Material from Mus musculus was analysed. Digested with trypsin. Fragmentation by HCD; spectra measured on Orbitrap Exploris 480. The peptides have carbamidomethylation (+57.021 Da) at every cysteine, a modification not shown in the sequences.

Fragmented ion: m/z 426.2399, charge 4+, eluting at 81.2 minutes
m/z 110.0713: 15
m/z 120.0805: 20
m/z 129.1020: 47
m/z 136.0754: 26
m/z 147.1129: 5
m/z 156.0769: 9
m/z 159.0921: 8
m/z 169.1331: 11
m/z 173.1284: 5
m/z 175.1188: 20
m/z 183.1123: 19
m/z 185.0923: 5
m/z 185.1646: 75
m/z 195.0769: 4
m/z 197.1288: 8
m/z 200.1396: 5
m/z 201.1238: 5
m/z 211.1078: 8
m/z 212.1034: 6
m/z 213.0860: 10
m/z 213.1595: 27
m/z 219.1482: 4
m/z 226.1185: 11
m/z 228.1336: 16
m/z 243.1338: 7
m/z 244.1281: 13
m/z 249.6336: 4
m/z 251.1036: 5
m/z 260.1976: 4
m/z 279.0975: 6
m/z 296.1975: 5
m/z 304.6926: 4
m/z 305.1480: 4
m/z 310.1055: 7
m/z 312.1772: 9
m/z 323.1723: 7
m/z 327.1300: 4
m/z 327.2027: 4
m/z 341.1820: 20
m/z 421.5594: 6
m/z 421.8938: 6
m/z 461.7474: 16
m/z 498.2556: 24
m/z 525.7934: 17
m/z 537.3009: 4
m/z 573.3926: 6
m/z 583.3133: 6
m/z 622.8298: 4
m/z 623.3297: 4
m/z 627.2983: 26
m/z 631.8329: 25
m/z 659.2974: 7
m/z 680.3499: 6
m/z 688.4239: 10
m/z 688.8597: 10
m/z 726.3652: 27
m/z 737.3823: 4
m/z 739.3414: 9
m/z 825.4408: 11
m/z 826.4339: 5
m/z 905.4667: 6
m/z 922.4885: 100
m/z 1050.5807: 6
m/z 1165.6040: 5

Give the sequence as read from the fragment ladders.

With m/z 426.2399 and charge 4+, the precursor has a neutral mass of 1700.930 Da.

y ions: C-terminus first, starting mass water plus a proton (19.018):
y1 175.1188: +156.1010 = R
y2 312.1772: +137.0584 = H
y3 498.2556: +186.0784 = W
y4 627.2983: +129.0427 = E
y5 726.3652: +99.0669 = V
y6 825.4408: +99.0756 = V
y7 922.4885: +97.0477 = P
y8 1050.5807: +128.0922 = K
y9 1165.6040: +115.0233 = D
What remains between the final y ion and the whole peptide (MH+)? 536.33 = a gap, not read here

Reading, N- to C-terminus: <536.33>DKPVVEWHR (unresolved stretches are given as masses).

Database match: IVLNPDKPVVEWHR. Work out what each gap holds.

536.33: IVLNP, 536.332 by calculation
Whole peptide: calculated 1700.936 Da, measured 1700.930.

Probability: 99%
Assignments:
110.07 → H immonium
159.09 → W immonium
169.13 → internal-PV-CO
175.12 → y1
185.09 → internal-PD-CO
185.16 → a2
197.13 → internal-PV
200.14 → internal-LN-CO
212.10 → internal-NP
213.09 → internal-PD
213.16 → b2
228.13 → internal-LN
244.13 → internal-DK
249.63 → y3++
296.20 → internal-PVV
305.15 → y4-H2O++
312.18 → y2
327.13 → internal-NPD
327.20 → internal-VLN
341.18 → internal-PDK
421.56 → y10+++
421.89 → y10+++ 13C
461.75 → y7++
498.26 → y3
525.79 → y8++
537.30 → internal-PDKPV
583.31 → y9++
622.83 → y10-H2O++
623.33 → y10-H2O++ 13C
627.30 → y4
631.83 → y10++
680.35 → y11-NH3++
688.86 → y11++
726.37 → y5
825.44 → y6
905.47 → y7-NH3
922.49 → y7
1050.58 → y8
1165.60 → y9